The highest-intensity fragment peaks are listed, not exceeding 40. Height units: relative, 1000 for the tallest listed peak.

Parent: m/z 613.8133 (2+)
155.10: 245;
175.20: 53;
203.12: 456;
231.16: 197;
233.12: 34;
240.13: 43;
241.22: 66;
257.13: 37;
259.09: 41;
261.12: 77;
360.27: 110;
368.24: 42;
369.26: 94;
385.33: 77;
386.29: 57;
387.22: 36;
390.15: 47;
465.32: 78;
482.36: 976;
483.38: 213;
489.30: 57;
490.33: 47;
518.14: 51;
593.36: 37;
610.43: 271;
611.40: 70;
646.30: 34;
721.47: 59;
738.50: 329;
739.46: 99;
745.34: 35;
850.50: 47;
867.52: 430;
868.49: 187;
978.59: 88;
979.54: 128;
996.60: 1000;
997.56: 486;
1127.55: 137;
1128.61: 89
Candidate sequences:
  VMEEQQPPLR - very high
Mods: none | Formula: C52H87N15O17S | Theoretical neutral mass: 1225.6125 Da | Matched intensity: 86% | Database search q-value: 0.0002 | Order not fixed by the main ion series: P8-L9
Peak assignments:
155.10: 245 ?;
175.20: 53 y1;
203.12: 456 a2;
231.16: 197 b2;
233.12: 34 ?;
240.13: 43 ?;
241.22: 66 ?;
257.13: 37 ?;
259.09: 41 ?;
261.12: 77 ?;
360.27: 110 b3;
368.24: 42 y3-NH3;
369.26: 94 ?;
385.33: 77 y3;
386.29: 57 ?;
387.22: 36 ?;
390.15: 47 ?;
465.32: 78 y4-NH3;
482.36: 976 y4;
483.38: 213 y4 iso1;
489.30: 57 b4;
490.33: 47 ?;
518.14: 51 ?;
593.36: 37 y5-NH3;
610.43: 271 y5;
611.40: 70 y5 iso1;
646.30: 34 ?;
721.47: 59 y6-NH3;
738.50: 329 y6;
739.46: 99 y6 iso1;
745.34: 35 b6;
850.50: 47 y7-NH3;
867.52: 430 y7;
868.49: 187 y7 iso1;
978.59: 88 y8-H2O;
979.54: 128 y8-NH3;
996.60: 1000 y8;
997.56: 486 y8 iso1;
1127.55: 137 y9;
1128.61: 89 y9 iso1

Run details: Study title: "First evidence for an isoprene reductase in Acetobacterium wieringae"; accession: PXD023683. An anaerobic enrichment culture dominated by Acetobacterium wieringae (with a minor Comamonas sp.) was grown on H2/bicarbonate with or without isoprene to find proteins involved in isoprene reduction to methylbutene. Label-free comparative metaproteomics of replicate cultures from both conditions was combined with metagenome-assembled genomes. Conditions of this sample: organism: enrichment culture (Acetobacterium wieringae and Comamonas sp.); material: cells; medium: H2/bicarbonate minimal medium; treatment: no isoprene; time: 10 days. Proteins were cut into peptides with trypsin. Data were collected with HCD fragmentation on Orbitrap Fusion Lumos. Low-resolution MS/MS; allow 0.5 m/z on fragment masses.